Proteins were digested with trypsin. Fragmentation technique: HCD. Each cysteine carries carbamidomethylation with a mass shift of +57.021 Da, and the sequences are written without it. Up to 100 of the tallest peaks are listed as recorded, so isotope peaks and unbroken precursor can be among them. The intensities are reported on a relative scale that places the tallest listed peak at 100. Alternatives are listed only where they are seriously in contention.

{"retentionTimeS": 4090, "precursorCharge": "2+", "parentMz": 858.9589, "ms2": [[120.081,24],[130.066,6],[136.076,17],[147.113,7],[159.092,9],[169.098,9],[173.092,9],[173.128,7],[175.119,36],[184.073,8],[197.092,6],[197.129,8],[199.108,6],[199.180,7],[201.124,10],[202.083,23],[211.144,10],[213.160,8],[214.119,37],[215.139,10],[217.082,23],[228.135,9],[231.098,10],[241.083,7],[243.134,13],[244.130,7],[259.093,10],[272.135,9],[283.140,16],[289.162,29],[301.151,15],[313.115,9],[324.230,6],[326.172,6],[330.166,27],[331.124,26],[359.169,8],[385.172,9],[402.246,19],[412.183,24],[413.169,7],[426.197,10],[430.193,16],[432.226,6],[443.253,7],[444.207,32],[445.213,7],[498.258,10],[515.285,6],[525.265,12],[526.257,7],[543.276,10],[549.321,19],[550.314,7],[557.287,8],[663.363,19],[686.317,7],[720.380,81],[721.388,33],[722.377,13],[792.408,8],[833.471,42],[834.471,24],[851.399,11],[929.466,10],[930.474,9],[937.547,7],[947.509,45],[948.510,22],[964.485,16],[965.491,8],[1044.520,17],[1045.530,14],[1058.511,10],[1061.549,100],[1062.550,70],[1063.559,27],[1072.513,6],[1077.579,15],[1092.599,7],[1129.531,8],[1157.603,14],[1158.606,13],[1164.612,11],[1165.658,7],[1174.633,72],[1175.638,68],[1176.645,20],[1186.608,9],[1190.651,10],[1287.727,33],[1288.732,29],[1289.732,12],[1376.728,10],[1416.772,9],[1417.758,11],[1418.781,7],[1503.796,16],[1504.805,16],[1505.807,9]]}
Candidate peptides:
1. VNSELLNNLGNFINR | secure, 99%
Elemental formula: C74H121N23O24 | Calculated mass: 1715.8955 Da | Bond coverage: 13 of 14 | Neutral mass: 1715.903 Da
Peak annotations: y1 (175.12); y2 (289.16); y3 (402.25); y4 (549.32); y5 (663.36); y6 (720.38); y7 (833.47); y8 (947.51); y9 (1061.55); y10 (1174.63); y11 (1287.73); y12 (1416.77); y13 (1503.80); b2 (214.12); b3 (301.15); b4 (430.19); b5 (543.28); y2-NH3 (272.14); y9-NH3 (1044.52); y10-NH3 (1157.60); b2-NH3 (197.09); b3-H2O (283.14); b4-H2O (412.18); b4-NH3 (413.17); b5-H2O (525.27); b5-NH3 (526.26); a5 (515.29); internal-NS-H2O (184.07); internal-NS (202.08); internal-EL-CO (215.14); internal-SE (217.08); internal-LN (228.14); internal-EL (243.13); internal-NSE-H2O (313.12); internal-SEL (330.17); internal-NSE (331.12); internal-LGNF (432.23); internal-SELL (443.25); internal-NSEL (444.21); immonium F (120.08); internal-NSEL 13C (445.21); y6 13C (721.39); y7 13C (834.47); y8 13C (948.51); y9-NH3 13C (1045.53); y9 13C (1062.55); y9 13C2 (1063.56); y10-NH3 13C (1158.61); y10 13C (1175.64); y10 13C2 (1176.65); y11 13C (1288.73); y11 13C2 (1289.73); y13 13C (1504.81); y13 13C2 (1505.81)